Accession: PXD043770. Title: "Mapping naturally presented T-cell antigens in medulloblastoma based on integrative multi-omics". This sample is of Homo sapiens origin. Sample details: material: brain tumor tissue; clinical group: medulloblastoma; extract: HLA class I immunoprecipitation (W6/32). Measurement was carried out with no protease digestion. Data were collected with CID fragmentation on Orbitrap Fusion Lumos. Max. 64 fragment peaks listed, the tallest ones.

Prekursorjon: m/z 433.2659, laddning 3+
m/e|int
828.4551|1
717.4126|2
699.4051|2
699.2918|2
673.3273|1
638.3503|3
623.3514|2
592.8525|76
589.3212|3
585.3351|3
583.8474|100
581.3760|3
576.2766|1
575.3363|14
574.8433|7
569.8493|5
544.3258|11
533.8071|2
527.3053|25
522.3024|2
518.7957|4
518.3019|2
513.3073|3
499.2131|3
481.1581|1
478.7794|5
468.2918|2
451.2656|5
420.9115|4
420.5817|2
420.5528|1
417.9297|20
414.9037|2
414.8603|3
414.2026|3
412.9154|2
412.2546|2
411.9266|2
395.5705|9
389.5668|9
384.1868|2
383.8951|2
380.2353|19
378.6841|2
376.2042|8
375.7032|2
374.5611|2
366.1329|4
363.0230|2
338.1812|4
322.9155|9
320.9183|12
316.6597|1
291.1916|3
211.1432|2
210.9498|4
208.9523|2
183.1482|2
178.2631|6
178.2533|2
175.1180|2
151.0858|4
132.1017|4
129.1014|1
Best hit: IPKNKTKENIL
Chance of being right: 99%
Modifications: none
Precursor mass error: -0.5 ppm
Source protein: Heterogeneous nuclear ribonucleoprotein R (HNRNPR, O43390)
Location: 253-263
Organism: Homo sapiens
Annotated peaks: 132.1017 = y1, 183.1482 = a2, 211.1432 = b2, 291.1916 = b5++, 395.5705 = y10+++, 468.2918 = int(PKNK), 518.3019 = b9-H2O++, 518.7957 = b9-NH3++, 527.3053 = b9++, 544.3258 = y9++, 574.8433 = b10-H2O++, 575.3363 = b10-NH3++, 581.3760 = b5, 583.8474 = b10++, 592.8525 = y10++, 699.4051 = y6-H2O, 717.4126 = y6